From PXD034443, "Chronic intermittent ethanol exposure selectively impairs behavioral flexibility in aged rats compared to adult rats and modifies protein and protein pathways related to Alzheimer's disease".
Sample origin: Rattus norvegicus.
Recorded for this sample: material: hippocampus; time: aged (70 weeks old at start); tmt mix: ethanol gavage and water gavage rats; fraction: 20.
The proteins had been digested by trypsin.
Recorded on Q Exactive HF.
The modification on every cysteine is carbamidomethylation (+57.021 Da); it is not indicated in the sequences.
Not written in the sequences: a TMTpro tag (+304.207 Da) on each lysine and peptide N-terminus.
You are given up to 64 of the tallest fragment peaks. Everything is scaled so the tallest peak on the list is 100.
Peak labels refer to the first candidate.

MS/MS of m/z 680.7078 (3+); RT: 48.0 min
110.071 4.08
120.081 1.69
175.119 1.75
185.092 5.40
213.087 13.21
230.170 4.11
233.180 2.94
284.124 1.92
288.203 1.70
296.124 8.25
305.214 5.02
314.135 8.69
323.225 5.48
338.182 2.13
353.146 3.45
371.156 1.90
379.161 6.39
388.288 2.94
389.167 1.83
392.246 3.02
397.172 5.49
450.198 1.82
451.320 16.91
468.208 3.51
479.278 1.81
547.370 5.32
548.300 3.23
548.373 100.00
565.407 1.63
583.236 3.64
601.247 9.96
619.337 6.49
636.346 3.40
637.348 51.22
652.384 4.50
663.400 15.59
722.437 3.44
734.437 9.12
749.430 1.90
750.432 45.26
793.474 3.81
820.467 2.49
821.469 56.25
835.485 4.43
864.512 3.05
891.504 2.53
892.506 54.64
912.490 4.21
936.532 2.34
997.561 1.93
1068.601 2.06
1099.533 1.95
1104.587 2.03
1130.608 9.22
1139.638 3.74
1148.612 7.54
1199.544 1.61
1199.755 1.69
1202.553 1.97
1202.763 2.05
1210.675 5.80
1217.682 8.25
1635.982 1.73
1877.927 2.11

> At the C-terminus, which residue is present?
Residue: lysine (K).

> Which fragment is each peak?
451.320 -> y(1), 548.373 -> y(2), 663.400 -> y(3), 734.437 -> y(4), 835.485 -> y(5), 936.532 -> y(6), 1148.612 -> y(8), 392.246 -> b(1), 479.278 -> b(2), 637.348 -> b(4), 750.432 -> b(5), 821.469 -> b(6), 892.506 -> b(7), 1104.587 -> b(9), 1130.608 -> y(8)-H2O, 548.300 -> b(3)-H2O, 619.337 -> b(4)-H2O, 722.437 -> a(5), 793.474 -> a(6), 864.512 -> a(7), 185.092 -> int PD-CO, 213.087 -> int PD, 284.124 -> int APD, 296.124 -> int PDT-H2O, 314.135 -> int PDT, 389.167 -> int DTTA, 601.247 -> int PDTTAD, 305.214 -> cleaved tag

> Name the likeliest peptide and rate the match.
SSSALAAPDTTADPK
Est. probability: 99%

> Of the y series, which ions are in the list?
y1, y2, y3, y4, y5, y6 and y8.

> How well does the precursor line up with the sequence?
Using the theoretical m/z of 680.7083, one obtains an error of -0.8 ppm.